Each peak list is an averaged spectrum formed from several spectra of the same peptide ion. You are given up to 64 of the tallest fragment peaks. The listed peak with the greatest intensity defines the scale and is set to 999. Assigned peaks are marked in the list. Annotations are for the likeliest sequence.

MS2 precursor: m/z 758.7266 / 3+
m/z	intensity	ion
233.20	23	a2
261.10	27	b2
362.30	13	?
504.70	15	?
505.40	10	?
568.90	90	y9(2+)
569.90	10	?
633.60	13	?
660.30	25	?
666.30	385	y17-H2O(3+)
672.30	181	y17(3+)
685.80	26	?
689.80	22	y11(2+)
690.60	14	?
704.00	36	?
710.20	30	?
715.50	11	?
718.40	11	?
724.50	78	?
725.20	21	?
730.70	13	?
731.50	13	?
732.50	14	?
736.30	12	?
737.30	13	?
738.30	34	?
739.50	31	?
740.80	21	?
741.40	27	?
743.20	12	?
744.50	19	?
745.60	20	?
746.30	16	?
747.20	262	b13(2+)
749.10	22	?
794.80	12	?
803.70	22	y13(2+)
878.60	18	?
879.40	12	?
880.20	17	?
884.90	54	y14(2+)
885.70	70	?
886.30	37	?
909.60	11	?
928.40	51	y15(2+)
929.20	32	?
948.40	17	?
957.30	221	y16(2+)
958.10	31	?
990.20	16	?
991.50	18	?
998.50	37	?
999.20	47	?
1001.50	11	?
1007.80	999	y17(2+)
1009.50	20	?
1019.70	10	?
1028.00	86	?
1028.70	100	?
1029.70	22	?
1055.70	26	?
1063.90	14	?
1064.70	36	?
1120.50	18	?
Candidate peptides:
#1 FLTGSYQVLEKPESEQYKK [99%]
Theoretical neutral mass: 2273.1580 Da
Protein's organism: Rattus norvegicus
Order not shown by the fragments: F1-L2, Q7-V8, L9-E10, K11-E13, S14-K19

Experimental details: Taxonomy: Rattus norvegicus. Tandem mass spectra were obtained by CID. Fragment tolerance: 0.5 m/z.